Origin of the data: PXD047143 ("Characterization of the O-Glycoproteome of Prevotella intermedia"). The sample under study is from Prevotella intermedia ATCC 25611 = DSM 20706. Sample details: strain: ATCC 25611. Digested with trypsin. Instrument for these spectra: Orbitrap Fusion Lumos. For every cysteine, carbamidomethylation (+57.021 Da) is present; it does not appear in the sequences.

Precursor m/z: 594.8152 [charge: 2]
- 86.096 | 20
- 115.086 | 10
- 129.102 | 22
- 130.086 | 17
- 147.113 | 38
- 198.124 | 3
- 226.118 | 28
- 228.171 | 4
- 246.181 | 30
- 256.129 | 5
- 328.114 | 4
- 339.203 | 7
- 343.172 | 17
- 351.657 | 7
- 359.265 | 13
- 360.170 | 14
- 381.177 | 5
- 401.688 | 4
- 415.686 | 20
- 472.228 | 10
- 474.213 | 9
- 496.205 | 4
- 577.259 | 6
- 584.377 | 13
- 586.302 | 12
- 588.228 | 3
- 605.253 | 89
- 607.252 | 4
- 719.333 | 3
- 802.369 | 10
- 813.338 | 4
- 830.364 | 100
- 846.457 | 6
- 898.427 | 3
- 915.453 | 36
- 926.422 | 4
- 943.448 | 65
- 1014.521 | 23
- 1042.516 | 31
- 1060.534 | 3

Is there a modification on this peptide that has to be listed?
Negative.

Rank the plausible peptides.
RADMMPQLVK (99%)

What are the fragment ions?
86.096 = imm. L/I, 129.102 = y1-H2O, 130.086 = y1-NH3, 147.113 = y1, 198.124 = int PQ-CO, 226.118 = int PQ, 228.171 = y2-H2O, 246.181 = y2, 339.203 = int PQL, 343.172 = b3, 351.657 = b6++, 359.265 = y3, 415.686 = b7++, 472.228 = b8++, 474.213 = b4, 577.259 = a5, 584.377 = y5, 586.302 = parent-NH3++, 588.228 = b5-NH3, 605.253 = b5, 802.369 = a7, 813.338 = b7-NH3, 830.364 = b7, 846.457 = y7, 915.453 = a8, 926.422 = b8-NH3, 943.448 = b8, 1014.521 = a9, 1042.516 = b9

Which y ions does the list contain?
y1, y2, y3, y5 and y7.